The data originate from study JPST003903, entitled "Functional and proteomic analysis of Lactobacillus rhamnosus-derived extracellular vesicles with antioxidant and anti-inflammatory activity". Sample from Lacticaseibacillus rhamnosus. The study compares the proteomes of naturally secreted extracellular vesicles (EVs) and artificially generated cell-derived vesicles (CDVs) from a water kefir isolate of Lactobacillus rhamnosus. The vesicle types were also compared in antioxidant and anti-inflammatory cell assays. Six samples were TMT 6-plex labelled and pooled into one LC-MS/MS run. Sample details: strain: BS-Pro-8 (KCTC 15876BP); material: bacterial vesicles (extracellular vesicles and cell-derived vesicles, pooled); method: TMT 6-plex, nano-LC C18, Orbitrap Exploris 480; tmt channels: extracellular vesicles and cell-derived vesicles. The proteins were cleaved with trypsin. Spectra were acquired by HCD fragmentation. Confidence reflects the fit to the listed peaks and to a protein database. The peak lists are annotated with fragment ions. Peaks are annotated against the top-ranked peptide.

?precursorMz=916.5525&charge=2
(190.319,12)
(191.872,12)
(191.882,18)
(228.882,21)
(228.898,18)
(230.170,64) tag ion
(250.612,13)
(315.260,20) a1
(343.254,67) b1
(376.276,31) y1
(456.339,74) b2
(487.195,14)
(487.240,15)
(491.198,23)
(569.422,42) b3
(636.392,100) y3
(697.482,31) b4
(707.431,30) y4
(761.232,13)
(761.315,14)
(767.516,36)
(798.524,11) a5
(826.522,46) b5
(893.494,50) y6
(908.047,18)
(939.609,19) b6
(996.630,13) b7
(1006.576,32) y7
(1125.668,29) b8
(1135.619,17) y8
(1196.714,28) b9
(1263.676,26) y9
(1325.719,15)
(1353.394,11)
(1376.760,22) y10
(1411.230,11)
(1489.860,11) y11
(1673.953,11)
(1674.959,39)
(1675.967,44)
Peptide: (tmt)-LIIQEIGEAPYK(tmt), 0.99
Elemental formula: C80[13C]8H144N16[15N]2O23
Theoretical neutral mass: 1831.0861 Da
Precursor mass error: +2.4 ppm
Matched intensity: 68%
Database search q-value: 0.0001
Measured neutral mass: 1831.090 Da
Stretches of unproven order: P10-Y11